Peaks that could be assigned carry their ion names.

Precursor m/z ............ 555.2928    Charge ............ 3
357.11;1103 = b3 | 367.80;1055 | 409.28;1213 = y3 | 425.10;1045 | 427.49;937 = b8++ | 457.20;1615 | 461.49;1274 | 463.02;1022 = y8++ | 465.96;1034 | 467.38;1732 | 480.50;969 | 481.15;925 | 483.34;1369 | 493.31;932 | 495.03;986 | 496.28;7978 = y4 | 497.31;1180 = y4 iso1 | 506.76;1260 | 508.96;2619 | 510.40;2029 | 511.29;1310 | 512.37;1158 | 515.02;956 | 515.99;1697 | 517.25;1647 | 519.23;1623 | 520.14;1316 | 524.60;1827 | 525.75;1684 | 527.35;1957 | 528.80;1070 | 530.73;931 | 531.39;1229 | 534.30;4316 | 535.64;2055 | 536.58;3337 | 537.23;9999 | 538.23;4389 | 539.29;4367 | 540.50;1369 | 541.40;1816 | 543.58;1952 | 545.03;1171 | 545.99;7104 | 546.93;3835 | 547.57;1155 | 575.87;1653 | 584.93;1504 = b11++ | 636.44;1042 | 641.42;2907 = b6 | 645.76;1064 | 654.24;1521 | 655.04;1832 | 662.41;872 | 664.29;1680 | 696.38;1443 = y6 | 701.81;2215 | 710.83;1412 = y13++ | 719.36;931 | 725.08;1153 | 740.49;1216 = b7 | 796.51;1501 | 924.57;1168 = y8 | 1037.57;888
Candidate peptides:
* (cam)-DALVNAVIDSLSAYR - favoured, 65%
* D(cam)ALVNAVIDSLSAYR - outside chance, 5%
* other - outside chance, 30%
The doubt is over which residue is modified.

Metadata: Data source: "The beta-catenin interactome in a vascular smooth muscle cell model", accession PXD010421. Taxon: Rattus norvegicus. The sample: strain: A10 (ATCC CRL-1476); material: aortic vascular smooth muscle cells; medium: high glucose DMEM with 10% fetal bovine serum; treatment: rabbit serum control pull-down; extract: immunoprecipitate eluate. The proteins had been digested by trypsin. The peptide ions were fragmented by CID; the mass spectrometer was LTQ Orbitrap Elite. The fragment scans are low resolution (about ±0.5 m/z).